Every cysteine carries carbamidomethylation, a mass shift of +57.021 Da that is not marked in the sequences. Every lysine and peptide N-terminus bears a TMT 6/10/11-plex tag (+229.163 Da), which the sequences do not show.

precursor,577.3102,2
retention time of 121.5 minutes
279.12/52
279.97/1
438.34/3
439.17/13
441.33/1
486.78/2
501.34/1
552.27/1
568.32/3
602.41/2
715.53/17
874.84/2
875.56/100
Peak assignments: 279.12 (y2), 439.17 (y3), 552.27 (y4), 501.34 (b3), 602.41 (b4), 715.53 (b5), 875.56 (b6), 568.32 (parent-H2O++)
Sequences that fit:
- GTLTLCPY | secure
Modifications: only the fixed ones
Elemental formula: C49[13C]4H85N10[15N]O15S
Monoisotopic mass: 1152.6052 Da
Error: +0.6 ppm
Intensity explained: 95%
Backbone bonds with an ion: 4 of 7
Protein match: 26S proteasome non-ATPase regulatory subunit 2 (PSMD2, Q13200)
Location: 774-781
Precursor neutral mass: 1152.606 Da
Cleavage: one end was not made by the enzyme

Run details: Source organism: Homo sapiens. Sample details: run type: fraction series; strain: Jurkat; material: cells; health: T-cell acute lymphoblastic leukemia cell line; time: 4 hours; tmt channels: vehicle (DMSO) x3, ALV1 1 µM, ALV2 1 µM; fraction: 7. Digestion of the proteins employed trypsin. Run on Orbitrap Fusion Lumos, fragmented with CID. MS2 resolution: low (0.5 m/z tolerance).